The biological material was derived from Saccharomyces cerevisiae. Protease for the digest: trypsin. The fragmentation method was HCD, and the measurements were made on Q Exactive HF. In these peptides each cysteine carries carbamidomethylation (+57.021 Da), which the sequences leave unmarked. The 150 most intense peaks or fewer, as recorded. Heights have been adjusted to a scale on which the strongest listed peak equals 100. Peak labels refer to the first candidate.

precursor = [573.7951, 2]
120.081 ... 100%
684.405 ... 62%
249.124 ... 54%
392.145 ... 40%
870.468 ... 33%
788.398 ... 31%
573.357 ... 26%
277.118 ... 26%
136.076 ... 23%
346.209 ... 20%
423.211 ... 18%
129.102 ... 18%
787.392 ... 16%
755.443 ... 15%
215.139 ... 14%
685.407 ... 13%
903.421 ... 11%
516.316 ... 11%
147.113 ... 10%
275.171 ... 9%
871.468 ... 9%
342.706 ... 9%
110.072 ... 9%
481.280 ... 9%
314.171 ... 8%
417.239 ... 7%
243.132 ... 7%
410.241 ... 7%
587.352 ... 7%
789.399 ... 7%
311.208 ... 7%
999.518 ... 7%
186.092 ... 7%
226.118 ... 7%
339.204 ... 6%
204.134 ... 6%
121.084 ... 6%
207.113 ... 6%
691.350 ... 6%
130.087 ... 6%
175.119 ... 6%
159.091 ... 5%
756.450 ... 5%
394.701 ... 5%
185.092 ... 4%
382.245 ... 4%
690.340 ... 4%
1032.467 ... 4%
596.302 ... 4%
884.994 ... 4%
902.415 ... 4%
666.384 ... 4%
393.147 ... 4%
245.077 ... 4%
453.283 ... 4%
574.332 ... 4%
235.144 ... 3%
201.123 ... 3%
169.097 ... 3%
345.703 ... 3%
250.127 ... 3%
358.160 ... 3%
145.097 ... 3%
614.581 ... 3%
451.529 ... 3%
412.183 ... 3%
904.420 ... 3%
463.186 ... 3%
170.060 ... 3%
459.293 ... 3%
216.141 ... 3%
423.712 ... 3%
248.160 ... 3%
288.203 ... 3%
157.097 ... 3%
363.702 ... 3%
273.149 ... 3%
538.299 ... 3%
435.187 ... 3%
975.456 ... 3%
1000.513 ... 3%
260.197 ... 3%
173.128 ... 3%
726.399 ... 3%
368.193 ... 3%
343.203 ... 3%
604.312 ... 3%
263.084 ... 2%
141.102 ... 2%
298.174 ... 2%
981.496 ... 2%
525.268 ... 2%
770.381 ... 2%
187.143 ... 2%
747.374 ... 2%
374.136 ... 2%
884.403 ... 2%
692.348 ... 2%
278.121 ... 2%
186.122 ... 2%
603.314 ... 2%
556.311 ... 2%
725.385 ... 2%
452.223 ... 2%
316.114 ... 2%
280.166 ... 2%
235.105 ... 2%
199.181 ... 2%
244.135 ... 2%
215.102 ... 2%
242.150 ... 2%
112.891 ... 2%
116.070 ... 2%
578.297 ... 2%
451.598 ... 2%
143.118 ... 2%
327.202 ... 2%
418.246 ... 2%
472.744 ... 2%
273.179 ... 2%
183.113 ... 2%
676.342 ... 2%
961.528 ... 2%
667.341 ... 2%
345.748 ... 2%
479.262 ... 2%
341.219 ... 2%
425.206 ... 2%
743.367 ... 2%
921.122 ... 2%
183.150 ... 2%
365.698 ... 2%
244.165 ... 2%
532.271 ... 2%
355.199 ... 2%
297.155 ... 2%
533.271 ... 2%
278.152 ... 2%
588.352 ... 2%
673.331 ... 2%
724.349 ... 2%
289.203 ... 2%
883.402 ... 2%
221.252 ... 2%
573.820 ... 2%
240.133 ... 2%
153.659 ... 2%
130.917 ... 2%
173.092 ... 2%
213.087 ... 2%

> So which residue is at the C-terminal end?
K, lysine.

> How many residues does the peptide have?
12 residues in total.

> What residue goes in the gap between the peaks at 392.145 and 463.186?
Between the peaks lies a gap of 71.041, matching alanine (A), for which the residue mass is 71.037.

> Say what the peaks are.
* 120.08 = F immonium
* 684.41 = y8
* 249.12 = a2
* 392.15 = b3
* 870.47 = y10
* 277.12 = b2
* 346.21 = y4
* 129.10 = y1-H2O
* 755.44 = y9
* 685.41 = y8 13C
* 516.32 = y6
* 147.11 = y1
* 275.17 = y3
* 871.47 = y10 13C
* 342.71 = y8(2+)
* 481.28 = internal PAGIAA
* 410.24 = internal PAGIA
* 587.35 = y7
* 999.52 = y11
* 226.12 = internal PAG
* 339.20 = internal PAGI
* 204.13 = y2
* 121.08 = F immonium 13C
* 130.09 = y1-NH3
* 756.45 = y9 13C
* 393.15 = b3 13C
* 245.08 = internal ED
* 169.10 = internal AP
* 250.13 = a2 13C
* 463.19 = b4
* 459.29 = y5
* 435.19 = a4
* 1000.51 = y11 13C
* 141.10 = internal AP-CO
* 981.50 = y11-H2O
* 374.14 = b3-H2O
* 278.12 = b2 13C
* 186.12 = y2-H2O
* 316.11 = internal EDA
* 242.15 = internal AGI
* 297.16 = internal APAG
* 588.35 = y7 13C
* 240.13 = internal APA

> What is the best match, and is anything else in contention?
1. FEDAPAGIAAGK [confident]

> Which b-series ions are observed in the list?
b2, b3 and b4.